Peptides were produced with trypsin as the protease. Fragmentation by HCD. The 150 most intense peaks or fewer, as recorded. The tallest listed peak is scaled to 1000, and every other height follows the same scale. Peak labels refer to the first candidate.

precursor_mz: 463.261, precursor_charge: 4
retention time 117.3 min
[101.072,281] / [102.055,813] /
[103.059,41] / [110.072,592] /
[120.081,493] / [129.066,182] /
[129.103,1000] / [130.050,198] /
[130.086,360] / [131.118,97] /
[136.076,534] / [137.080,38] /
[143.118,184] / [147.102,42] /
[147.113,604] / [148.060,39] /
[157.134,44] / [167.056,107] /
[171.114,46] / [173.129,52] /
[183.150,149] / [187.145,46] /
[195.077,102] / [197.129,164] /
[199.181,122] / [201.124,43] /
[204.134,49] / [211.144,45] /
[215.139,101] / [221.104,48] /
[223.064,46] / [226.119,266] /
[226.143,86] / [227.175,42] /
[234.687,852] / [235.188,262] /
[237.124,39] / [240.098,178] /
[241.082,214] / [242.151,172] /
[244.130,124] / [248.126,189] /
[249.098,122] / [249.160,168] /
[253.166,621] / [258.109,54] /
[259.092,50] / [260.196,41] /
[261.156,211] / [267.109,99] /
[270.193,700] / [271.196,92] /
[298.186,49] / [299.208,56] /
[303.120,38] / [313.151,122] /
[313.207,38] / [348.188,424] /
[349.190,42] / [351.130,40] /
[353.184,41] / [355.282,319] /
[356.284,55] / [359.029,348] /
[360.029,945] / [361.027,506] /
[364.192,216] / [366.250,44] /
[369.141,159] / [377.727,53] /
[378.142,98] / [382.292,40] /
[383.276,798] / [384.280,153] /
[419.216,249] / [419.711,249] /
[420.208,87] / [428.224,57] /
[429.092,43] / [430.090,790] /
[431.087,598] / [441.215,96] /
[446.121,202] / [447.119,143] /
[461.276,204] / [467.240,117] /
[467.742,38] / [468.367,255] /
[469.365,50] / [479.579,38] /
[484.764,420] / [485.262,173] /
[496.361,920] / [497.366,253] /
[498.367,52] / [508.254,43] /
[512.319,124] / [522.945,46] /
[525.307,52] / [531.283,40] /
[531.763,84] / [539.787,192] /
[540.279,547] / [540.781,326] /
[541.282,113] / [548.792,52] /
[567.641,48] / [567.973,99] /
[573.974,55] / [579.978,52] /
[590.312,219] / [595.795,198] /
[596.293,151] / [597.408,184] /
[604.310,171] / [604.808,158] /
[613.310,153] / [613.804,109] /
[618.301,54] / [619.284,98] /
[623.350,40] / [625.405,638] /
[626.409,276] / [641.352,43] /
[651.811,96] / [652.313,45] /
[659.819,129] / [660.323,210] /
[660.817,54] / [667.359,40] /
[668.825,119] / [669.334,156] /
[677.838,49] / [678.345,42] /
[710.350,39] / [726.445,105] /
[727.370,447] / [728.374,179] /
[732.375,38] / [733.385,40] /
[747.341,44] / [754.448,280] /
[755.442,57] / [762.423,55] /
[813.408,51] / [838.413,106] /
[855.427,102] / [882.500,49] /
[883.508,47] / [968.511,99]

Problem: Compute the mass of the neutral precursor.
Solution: (m/z − 1.00728) × 4 = 1849.015 Da.

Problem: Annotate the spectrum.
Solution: Q immonium 101.072, E immonium 102.055, E immonium isotope 103.059, H immonium 110.072, y1-18 129.103, y1-17 130.086, y1 147.113, internal IS-28 173.129, internal LL-28 199.181, internal IS 201.124, internal LL 227.175, internal EQ-18 240.098, internal EE-18 241.082, internal QL 242.151, y2-17 244.130, internal HE-18 249.098, b2-17 253.166, internal EQ 258.109, internal EE 259.092, y2 261.156, internal HE 267.109, b2 270.193, b2 isotope 271.196, b5^2+ 313.207, y3 348.188, y3 isotope 349.190, a3 355.282, a3 isotope 356.284, y6^2+ 364.192, b3-17 366.250, b6^2+ 377.727, b3 383.276, b3 isotope 384.280, y7-18^2+ 419.216, y7-17^2+ 419.711, y7^2+ 428.224, y4 461.276, a4 468.367, y8^2+ 484.764, internal LLEE 485.262, b4 496.361, b4 isotope 497.366, b4 2nd isotope 498.367, internal LQHE 508.254, internal RLLE 512.319, y9-18^2+ 539.787, y9-17^2+ 540.279, y9-17^2+ isotope 540.781, y9-17^2+ 2nd isotope 541.282, y9^2+ 548.792, y5 590.312, a5 597.408, y10-18^2+ 604.310, y10-18^2+ isotope 604.808, y10^2+ 613.310, b5 625.405, b5 isotope 626.409, y11-18^2+ 668.825, y11-17^2+ 669.334, y11^2+ 677.838, y11^2+ isotope 678.345, y6-17 710.350, y6 727.370, y6 isotope 728.374, b6 754.448, y7-17 838.413, y7 855.427, b7 882.500, b7 isotope 883.508, y8 968.511

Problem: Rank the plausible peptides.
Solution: IRLLEEQLQHEISNK
How sure: 99%
Other possibilities: none

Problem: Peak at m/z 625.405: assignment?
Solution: The identity of the m/z 625.405 peak is b5: the first 5 residues (IRLLE), charge 1+.

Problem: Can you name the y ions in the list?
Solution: y1, y2, y3, y4, y5, y6, y7, y8, y9, y10 and y11.